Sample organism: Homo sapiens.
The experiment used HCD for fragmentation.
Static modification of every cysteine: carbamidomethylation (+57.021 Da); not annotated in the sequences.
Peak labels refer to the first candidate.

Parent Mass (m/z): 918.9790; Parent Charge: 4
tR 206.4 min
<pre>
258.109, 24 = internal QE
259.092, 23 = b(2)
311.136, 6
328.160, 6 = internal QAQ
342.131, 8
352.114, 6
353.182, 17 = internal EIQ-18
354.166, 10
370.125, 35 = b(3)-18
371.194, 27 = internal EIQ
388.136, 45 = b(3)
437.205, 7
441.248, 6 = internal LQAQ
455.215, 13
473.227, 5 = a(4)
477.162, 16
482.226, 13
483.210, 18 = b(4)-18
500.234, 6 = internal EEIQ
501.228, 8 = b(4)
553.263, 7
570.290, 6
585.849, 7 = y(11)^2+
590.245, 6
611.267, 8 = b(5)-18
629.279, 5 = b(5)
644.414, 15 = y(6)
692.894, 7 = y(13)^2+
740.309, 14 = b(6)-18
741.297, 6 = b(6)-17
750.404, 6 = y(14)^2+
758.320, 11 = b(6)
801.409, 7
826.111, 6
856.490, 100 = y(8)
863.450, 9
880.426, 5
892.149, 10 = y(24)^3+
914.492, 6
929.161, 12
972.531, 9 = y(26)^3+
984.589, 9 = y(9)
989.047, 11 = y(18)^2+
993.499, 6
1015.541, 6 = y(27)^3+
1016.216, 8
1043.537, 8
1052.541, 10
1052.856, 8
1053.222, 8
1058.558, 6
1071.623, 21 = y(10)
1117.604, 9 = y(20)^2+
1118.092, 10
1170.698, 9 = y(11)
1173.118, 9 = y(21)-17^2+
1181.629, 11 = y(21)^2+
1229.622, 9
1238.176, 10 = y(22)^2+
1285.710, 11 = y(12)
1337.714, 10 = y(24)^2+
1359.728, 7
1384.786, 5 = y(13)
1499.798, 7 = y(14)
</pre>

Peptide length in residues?
Peptide length = 32 residues.

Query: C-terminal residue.
Arginine, i.e. R.

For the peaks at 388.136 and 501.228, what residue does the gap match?
The match is leucine or isoleucine (L/I): gap 113.092, residue mass 113.084.

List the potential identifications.
EEEIQELQAQIQEQHVQIDVDVSKPDLTAALR
How sure: 99%